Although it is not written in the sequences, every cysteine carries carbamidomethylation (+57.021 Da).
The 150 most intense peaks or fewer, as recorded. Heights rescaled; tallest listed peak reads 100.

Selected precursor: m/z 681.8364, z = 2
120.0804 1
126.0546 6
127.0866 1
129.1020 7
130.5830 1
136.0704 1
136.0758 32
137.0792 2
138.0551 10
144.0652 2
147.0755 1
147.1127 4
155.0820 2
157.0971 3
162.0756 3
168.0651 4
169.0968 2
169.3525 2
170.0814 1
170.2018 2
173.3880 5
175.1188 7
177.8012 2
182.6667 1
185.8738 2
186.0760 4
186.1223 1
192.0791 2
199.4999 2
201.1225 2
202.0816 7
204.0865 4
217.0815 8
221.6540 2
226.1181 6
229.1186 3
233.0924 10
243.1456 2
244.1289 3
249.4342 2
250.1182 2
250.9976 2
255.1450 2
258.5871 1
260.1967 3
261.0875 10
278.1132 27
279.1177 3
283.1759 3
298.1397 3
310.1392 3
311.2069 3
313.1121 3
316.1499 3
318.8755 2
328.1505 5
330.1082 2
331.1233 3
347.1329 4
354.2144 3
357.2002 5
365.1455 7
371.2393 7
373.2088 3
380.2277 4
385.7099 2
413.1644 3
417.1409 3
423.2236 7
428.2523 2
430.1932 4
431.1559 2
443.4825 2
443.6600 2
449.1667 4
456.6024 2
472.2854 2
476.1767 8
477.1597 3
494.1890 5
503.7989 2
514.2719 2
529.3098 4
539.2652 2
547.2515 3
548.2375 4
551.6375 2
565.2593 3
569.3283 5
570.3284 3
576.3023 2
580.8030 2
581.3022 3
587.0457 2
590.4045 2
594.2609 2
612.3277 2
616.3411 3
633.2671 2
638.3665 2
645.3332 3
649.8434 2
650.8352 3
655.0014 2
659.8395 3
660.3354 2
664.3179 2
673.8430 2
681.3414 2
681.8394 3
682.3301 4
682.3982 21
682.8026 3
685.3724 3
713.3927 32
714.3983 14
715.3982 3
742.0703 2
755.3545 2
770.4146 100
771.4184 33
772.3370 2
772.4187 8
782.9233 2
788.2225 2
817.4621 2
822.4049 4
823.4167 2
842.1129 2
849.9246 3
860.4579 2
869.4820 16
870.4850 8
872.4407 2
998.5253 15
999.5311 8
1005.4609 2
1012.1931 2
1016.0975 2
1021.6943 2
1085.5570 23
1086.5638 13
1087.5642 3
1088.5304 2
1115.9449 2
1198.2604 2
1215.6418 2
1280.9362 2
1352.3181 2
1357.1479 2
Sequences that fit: no reliable match
Observed mass: 1361.658 Da

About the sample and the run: Conditions of this sample: organism: human gut microbiota; material: fecal microbes (stool). Protease: trypsin. Spectra from Orbitrap Fusion, fragmentation method HCD.